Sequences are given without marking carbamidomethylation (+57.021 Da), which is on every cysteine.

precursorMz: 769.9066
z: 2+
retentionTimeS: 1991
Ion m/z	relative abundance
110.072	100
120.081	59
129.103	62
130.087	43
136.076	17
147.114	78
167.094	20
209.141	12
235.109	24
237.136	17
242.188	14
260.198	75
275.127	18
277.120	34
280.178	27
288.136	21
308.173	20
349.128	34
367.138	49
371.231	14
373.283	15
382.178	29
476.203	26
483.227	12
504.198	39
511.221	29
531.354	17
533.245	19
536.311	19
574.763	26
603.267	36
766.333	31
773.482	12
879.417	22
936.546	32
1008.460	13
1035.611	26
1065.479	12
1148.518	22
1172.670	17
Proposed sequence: NDHHVYLEGTLLK
Certainty: 99%
Modifications: none
Chemical formula: C69H107N19O21
Explained intensity: 74%
Backbone bonds with an ion: 10 of 12
Protein: Fructose-bisphosphate aldolase B (ALDOB, P05062)
Position in protein: 218-230
Measured neutral mass: 1537.799 Da
Marked peaks:
- y1, 147.114
- y2, 260.198
- y3, 373.283
- y5, 531.354
- y7, 773.482
- y8, 936.546
- y9, 1035.611
- y10, 1172.670
- b3, 367.138
- b4, 504.198
- b5, 603.267
- b6, 766.333
- b7, 879.417
- b8, 1008.460
- b9, 1065.479
- b9++, 533.245
- y1-H2O, 129.103
- y1-NH3, 130.087
- y2-H2O, 242.188
- b3-H2O, 349.128
- b10-H2O, 1148.518
- b10-H2O++, 574.763
- a4, 476.203
- internal-HV-CO, 209.141
- internal-HV, 237.136
- internal-HH, 275.127
- Imm-H, 110.072
- Imm-Y, 136.076

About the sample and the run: Sample source (organism): Homo sapiens. Conditions of this sample: clinical group: histologically normal; time: adult; material: liver; extract: basic reversed-phase peptide fractionation; method: basic reversed-phase fractionation, LTQ Orbitrap Velos; fraction: 07. Fragmentation technique: HCD.